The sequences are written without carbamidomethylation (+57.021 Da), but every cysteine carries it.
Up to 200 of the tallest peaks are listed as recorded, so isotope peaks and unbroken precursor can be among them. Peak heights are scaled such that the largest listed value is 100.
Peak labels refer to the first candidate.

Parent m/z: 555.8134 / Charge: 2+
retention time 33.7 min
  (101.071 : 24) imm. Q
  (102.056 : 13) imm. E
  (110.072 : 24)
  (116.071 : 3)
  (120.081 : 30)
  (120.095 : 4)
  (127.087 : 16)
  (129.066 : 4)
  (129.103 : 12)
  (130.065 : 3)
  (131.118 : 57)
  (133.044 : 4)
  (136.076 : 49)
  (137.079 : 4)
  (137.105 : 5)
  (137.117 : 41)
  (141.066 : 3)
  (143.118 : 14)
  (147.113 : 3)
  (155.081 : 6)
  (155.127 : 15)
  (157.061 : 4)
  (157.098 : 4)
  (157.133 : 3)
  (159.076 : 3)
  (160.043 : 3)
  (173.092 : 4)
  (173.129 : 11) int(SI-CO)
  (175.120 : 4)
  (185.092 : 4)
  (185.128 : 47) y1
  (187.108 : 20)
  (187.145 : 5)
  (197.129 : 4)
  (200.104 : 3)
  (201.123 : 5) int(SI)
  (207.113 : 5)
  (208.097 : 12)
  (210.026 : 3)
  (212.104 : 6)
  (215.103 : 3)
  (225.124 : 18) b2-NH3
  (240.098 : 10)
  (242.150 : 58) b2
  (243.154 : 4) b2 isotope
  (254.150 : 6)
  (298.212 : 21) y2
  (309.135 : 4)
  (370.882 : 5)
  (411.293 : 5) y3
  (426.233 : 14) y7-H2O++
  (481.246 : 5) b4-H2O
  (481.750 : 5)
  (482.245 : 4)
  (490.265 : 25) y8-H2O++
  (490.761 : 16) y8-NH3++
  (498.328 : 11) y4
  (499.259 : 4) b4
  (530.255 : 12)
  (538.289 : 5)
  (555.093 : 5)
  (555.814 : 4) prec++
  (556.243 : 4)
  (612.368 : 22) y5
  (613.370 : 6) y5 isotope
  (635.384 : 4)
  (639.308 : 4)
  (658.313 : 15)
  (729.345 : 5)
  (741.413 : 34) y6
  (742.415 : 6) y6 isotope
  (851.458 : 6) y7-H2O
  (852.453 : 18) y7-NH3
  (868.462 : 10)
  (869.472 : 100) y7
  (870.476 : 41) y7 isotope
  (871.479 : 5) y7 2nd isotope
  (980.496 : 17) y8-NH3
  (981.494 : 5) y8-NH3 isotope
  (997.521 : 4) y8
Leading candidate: LQQENSILR[Label:13C(6)15N(4)], probability 99%
Mods: a heavy SILAC label on R9
Formula: C40[13C]6H81N11[15N]4O16
Precursor error: +4.9 ppm
Explained intensity: 53%
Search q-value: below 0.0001
Order not shown by the fragments: none

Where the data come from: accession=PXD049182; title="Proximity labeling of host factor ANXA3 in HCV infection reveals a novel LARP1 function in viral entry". Recorded for this sample: organism: Homo sapiens; hepatitis C virus; strain: Huh7.5; material: cell lysate streptavidin pull-down; extract: biotinylated proteins, streptavidin enrichment, in-gel trypsin digest. Digestion was done with trypsin. Acquisition details: instrument Q Exactive, fragmentation HCD.